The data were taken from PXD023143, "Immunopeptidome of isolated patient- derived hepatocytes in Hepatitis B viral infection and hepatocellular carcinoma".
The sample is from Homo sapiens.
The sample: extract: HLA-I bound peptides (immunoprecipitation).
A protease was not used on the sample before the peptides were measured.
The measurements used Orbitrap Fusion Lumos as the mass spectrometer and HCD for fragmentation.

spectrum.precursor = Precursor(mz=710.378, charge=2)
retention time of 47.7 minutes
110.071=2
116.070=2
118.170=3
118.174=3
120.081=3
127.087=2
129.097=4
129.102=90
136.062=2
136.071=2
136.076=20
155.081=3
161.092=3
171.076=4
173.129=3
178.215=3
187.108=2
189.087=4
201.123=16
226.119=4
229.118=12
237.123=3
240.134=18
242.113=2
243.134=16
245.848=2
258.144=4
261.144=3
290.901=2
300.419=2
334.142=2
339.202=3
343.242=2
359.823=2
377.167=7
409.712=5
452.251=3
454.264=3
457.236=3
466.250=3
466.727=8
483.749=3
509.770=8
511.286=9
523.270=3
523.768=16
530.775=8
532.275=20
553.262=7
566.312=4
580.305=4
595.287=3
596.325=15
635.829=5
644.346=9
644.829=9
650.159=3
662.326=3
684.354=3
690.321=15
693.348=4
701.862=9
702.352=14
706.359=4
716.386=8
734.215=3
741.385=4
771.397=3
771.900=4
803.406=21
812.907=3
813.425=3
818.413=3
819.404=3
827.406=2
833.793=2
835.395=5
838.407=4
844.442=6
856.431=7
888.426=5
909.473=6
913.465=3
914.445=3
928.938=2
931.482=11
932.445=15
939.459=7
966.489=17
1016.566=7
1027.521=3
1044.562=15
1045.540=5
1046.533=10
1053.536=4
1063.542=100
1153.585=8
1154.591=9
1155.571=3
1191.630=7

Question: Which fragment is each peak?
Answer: [(261.144, "y2+ +EL"), (511.286, "y4+ +HI"), (741.385, "y6+ +TE"), (966.489, "y8+ +PQ"), (483.749, "y8++"), (1063.542, "y9+ +P"), (532.275, "y9++"), (1191.630, "y10+ +K"), (596.325, "y10++"), (229.118, "b2+ +VE"), (454.264, "b4+ +KP"), (909.473, "b8+"), (1046.533, "b9+ +H"), (523.768, "b9++"), (580.305, "b10++ +I"), (644.829, "b11++ +E"), (243.134, "y2-H2O+"), (1045.540, "y9-H2O+"), (523.270, "y9-H2O++"), (339.202, "b3-H2O+"), (635.829, "b11-H2O++"), (201.123, "a2+"), (701.862, "precursor-NH3++"), (452.251, "int. EKPP"), (553.262, "int. PPQTE"), (690.321, "int. PPQTEH"), (110.071, "imm(H)")]

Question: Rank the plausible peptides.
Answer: VEKPPQTEHIEL 99%

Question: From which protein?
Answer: Liver carboxylesterase 1 (CES1, P23141), residues 556 to 567.

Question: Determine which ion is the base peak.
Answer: For m/z 1063.542, the assignment is y9+: the last 9 residues (PPQTEHIEL), charge 1+.

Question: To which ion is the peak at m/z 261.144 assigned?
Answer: The ion at m/z 261.144 is y2+, corresponding to the last 2 residues (EL), charge 1+.